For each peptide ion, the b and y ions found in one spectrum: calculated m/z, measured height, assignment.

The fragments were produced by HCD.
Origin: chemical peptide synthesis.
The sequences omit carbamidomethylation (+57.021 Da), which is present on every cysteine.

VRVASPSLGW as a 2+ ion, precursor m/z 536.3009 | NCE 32
205.097 71 y1
256.177 3 b2
257.161 1 b5²⁺
262.119 100 y2
305.687 2 b6²⁺
349.203 2 b7²⁺
355.245 1 b3
375.203 5 y3
405.745 1 b8²⁺
426.282 8 b4
434.256 2 b9²⁺
462.235 1 y4
513.314 23 b5
559.287 8 y5
610.367 1 b6
646.320 1 y6
697.399 50 b7
810.483 71 b8
867.505 97 b9

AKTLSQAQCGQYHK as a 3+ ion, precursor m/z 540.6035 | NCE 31
147.113 16 y1
200.139 42 b2
284.172 15 y2
301.187 11 b3
315.184 5 b6²⁺
316.661 6 y5²⁺
350.703 3 b7²⁺
396.677 16 y6²⁺
414.271 7 b4
447.235 11 y3
496.224 12 y8²⁺
560.254 6 y9²⁺
603.770 51 y10²⁺
629.362 11 b6
632.315 37 y5
660.312 28 y11²⁺
700.399 13 b7
710.836 100 y12²⁺
792.346 59 y6
828.457 5 b8
920.404 18 y7
991.441 19 y8
1206.532 14 y10

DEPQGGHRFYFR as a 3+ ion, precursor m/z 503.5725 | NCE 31
175.119 4 y1
245.077 8 b2
322.187 1 y2
394.714 1 y5²⁺
463.243 1 y6²⁺
485.251 1 y3
491.754 2 y7²⁺
520.265 29 y8²⁺
584.294 28 y9²⁺
632.319 2 y4
632.820 100 y10²⁺

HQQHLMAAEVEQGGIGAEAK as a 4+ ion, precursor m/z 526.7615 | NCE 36
147.113 18 y1
218.150 27 y2
266.125 15 b2
322.667 33 b5²⁺
347.193 7 y3
388.187 35 b6²⁺
394.183 3 b3
418.230 8 y4
423.706 82 b7²⁺
459.224 57 b8²⁺
475.251 59 y5
523.745 100 b9²⁺
531.242 24 b4
573.280 15 b10²⁺
588.335 8 y6
644.326 19 b5
645.357 19 y7
702.378 40 y8
775.367 14 b6
830.437 7 y9
846.404 12 b7
917.441 9 b8
1046.484 17 b9

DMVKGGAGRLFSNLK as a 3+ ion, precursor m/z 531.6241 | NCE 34
147.113 100 y1
247.075 59 b2
260.197 37 y2
346.143 7 b3
374.240 2 y3
436.724 3 b9²⁺
461.272 5 y4
467.777 2 y8²⁺
503.296 4 y9²⁺
531.806 58 y10²⁺
560.317 90 y11²⁺
608.340 4 y5
624.365 74 y12²⁺
667.338 17 b13²⁺
673.899 28 y13²⁺
721.424 2 y6
723.880 4 b14²⁺
1119.627 5 y11

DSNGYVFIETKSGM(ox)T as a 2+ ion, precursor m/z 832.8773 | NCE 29
203.066 4 b2
267.101 8 y2
317.109 6 b3
374.131 54 b4
411.154 5 y4
537.194 28 b5
539.249 24 y5
636.262 12 b6
640.297 46 y6
769.340 54 y7
783.331 6 b7
882.424 49 y8
1029.492 100 y9
1128.561 49 y10
1291.624 7 y11
1348.645 6 y12

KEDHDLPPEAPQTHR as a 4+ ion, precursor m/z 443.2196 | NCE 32
156.593 3 y2²⁺
175.119 33 y1
207.116 3 y3²⁺
255.619 7 b4²⁺
258.145 2 b2
312.178 16 y2
312.495 7 y8³⁺
313.132 56 b5²⁺
319.672 65 y5²⁺
344.846 30 y9³⁺
355.191 13 y6²⁺
369.674 23 b6²⁺
373.172 7 b3
413.226 64 y3
418.201 59 b7²⁺
419.712 3 y7²⁺
466.727 20 b8²⁺
468.238 79 y8²⁺
510.231 20 b4
516.765 72 y9²⁺
531.249 20 b9²⁺
541.284 41 y4
566.767 14 b10²⁺
625.258 49 b5
638.337 100 y5
709.374 49 y6
738.342 57 b6
821.384 4 y14²⁺
835.394 8 b7
838.417 26 y7
935.469 27 y8
1132.527 3 b10

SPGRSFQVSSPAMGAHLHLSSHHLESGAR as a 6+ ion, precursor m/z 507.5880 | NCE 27
175.119 19 y1
185.092 9 b2
303.178 2 y3
316.661 3 b6²⁺
316.672 3 y6²⁺
380.690 15 b7²⁺
385.201 20 y7²⁺
390.210 9 y4
398.215 5 b4
398.539 3 y11³⁺
430.225 21 b8²⁺
444.225 4 y12³⁺
453.731 4 y8²⁺
473.741 20 b9²⁺
481.920 4 y13³⁺
497.247 7 y9²⁺
517.257 29 b10²⁺
519.252 22 y5
527.606 15 y14³⁺
540.763 11 y10²⁺
551.285 8 y15³⁺
570.292 100 y16³⁺
570.951 43 b17³⁺
597.305 12 y11²⁺
601.302 16 b12²⁺
613.973 100 y17³⁺
632.336 20 y6
637.652 31 y18³⁺
654.332 5 b19³⁺
665.834 19 y12²⁺
666.822 5 b13²⁺
670.003 34 y19³⁺
699.013 6 y20³⁺
712.353 8 b21³⁺
722.376 10 y13²⁺
728.024 5 y21³⁺
760.374 10 b7
769.395 7 y7